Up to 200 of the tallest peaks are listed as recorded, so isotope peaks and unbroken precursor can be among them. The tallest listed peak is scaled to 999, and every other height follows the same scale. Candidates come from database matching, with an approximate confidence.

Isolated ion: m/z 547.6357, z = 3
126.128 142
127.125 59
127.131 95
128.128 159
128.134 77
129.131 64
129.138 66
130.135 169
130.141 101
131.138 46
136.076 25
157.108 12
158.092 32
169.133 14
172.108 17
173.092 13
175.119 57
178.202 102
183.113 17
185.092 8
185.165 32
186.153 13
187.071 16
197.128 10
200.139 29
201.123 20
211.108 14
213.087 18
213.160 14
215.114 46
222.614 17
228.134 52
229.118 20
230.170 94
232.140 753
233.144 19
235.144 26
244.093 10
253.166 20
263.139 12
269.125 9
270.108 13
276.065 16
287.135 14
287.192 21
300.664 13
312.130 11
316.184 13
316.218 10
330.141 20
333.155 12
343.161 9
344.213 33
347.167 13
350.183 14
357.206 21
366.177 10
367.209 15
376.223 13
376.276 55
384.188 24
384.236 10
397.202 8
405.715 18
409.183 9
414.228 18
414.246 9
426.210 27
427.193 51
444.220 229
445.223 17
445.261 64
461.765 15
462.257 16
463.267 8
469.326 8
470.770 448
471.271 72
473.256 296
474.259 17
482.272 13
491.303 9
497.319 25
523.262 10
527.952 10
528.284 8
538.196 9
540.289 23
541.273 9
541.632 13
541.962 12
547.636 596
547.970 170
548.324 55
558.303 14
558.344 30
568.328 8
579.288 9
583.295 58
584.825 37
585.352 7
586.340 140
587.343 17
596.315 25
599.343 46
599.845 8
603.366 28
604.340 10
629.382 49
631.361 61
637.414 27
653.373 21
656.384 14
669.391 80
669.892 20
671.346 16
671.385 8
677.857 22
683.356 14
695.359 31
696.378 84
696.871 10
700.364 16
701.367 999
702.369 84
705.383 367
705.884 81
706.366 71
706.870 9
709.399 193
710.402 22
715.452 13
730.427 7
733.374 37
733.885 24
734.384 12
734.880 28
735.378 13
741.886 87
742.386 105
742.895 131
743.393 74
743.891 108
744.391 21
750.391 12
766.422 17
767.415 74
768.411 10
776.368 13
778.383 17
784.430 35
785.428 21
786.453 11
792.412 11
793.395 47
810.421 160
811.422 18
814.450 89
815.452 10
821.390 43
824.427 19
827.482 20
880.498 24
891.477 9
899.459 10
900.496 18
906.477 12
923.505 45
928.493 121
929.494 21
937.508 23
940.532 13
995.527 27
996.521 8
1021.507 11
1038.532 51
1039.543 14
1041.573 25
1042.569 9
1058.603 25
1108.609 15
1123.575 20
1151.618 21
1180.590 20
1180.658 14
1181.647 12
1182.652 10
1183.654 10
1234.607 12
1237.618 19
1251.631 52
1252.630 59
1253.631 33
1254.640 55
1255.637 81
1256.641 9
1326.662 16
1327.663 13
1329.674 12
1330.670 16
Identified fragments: 175.119 y1 +R; 232.140 y2 +G; 347.167 y3 +D; 444.220 y4 +P; 222.614 y4++; 300.664 y5++ +R; 357.206 y6++ +L; 414.228 y7++ +N; 940.532 y8 +I; 470.770 y8++; 584.825 y10++ +LD; 677.857 y12++ +GE; 287.192 b1 +(+229.16)-G; 344.213 b2 +G; 473.256 b3 +E; 586.340 b4 +L; 701.367 b5 +D; 814.450 b6 +I; 928.493 b7 +N; 1041.573 b8 +L; 599.343 b9++ +R; 705.383 b11++ +PD; 157.108 y1-H2O; 158.092 y1-NH3; 215.114 y2-NH3; 330.141 y3-NH3; 426.210 y4-H2O; 427.193 y4-NH3; 583.295 y5-NH3; 696.378 y6-NH3; 810.421 y7-NH3; 405.715 y7-NH3++; 923.505 y8-NH3; 461.765 y8-H2O++; 462.257 y8-NH3++; 1038.532 y9-NH3; 1151.618 y10-NH3; 568.328 b4-H2O; 683.356 b5-H2O; 1180.658 b9-NH3; 696.871 b11-NH3++; 316.218 a2; 445.261 a3; 558.344 a4; 786.453 a6; 900.496 a7; 541.632 precursor-H2O+++; 547.636 precursor+++; 185.092 internal PD-CO; 187.071 internal GE; 200.139 internal IN-CO; 201.123 internal LD-CO; 213.087 internal PD; 228.134 internal IN; 229.118 internal LD; 270.108 internal PDG; 343.161 internal DIN; 384.236 internal NLR; 482.272 internal LRPD; 497.319 internal INLR; 230.170 tag ion; 126.128 tag reporter; 127.125 tag reporter; 127.131 tag reporter; 128.128 tag reporter; 128.134 tag reporter; 129.131 tag reporter; 129.138 tag reporter; 130.135 tag reporter; 130.141 tag reporter; 131.138 tag reporter; 233.144 y2 isotope; 445.223 y4 isotope; 471.271 y8++ isotope; 474.259 b3 isotope; 541.962 precursor-H2O+++ isotope; 547.970 precursor+++ isotope; 587.343 b4 isotope; 599.845 b9++ isotope; 702.369 b5 isotope; 705.884 b11++ isotope; 811.422 y7-NH3 isotope; 815.452 b6 isotope; 929.494 b7 isotope; 1039.543 y9-NH3 isotope; 1042.569 b8 isotope
Putative peptide: (+229.16)-GGELDINLRPDGR (prob. 99%)
Chemical formula: C66[13C]4H118N21[15N]O23
Calculated monoisotopic mass: 1639.8845 Da
Matched intensity: 70%
Backbone bonds with an ion: 12 of 12
Source protein: Phenazine biosynthesis-like domain-containing protein 2 (Pbld2, Q9CXN7)
Protein positions: 259-271
Organism: Mus musculus
Residues whose order the peaks leave open: none

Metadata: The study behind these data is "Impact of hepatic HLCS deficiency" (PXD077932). The sample was obtained from Mus musculus. Conditions of this sample: run type: fraction series; material: liver; genotype: Hlcs floxed; time: 24 h fasted; tmt mix: eGFP-injected control and iCre-injected Hlcs liver knockout; fraction: 17. The proteins had been digested by trypsin. Spectra were acquired by HCD fragmentation; the instrument was Orbitrap Fusion Lumos.